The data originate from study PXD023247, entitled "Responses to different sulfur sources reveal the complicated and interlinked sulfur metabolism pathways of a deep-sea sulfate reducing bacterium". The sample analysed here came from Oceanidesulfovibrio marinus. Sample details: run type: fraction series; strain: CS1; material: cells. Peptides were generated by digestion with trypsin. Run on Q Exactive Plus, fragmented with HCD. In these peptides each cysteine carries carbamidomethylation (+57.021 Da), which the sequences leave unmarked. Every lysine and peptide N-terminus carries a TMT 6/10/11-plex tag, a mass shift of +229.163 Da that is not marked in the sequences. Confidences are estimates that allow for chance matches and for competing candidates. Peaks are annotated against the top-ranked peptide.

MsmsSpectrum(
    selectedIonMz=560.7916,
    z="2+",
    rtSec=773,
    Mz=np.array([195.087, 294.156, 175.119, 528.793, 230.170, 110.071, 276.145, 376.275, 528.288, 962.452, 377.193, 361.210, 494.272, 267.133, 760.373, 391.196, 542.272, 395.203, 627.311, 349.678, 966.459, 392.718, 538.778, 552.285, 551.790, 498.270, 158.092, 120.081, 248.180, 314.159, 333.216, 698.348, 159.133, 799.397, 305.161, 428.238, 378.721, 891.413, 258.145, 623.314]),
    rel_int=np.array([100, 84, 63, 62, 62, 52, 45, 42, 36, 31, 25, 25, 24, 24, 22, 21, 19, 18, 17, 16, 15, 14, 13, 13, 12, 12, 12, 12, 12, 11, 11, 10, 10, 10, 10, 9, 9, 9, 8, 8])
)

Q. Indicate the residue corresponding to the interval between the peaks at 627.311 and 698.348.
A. The interval measures 71.037 and matches alanine (A), residue mass 71.037.

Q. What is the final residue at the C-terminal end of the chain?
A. Arginine (R)

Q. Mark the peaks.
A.
  175.119 y1
  230.170 cleaved tag
  110.071 immonium H
  361.210 b1
  494.272 y4
  760.373 y6
  391.196 b5-H2O 2+
  627.311 b3
  349.678 b4 2+
  551.790 parent-H2O 2+
  498.270 b2
  158.092 y1-NH3
  120.081 immonium F
  333.216 a1
  698.348 b4
  799.397 b5
  305.161 y2-NH3
  623.314 y5

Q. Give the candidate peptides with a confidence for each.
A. MHEATFR [very strong]

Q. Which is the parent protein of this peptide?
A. Disulfide reductase (DQK91_21720, A0A6P1ZBR9), residues 72 to 78.

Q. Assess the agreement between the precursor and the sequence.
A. Calculated m/z 560.7922 implies an error of -1.0 ppm.

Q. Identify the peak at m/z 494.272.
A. The identity of the m/z 494.272 peak is y4: the last 4 residues (ATFR), charge 1+.

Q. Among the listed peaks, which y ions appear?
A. y1, y4, y5 and y6.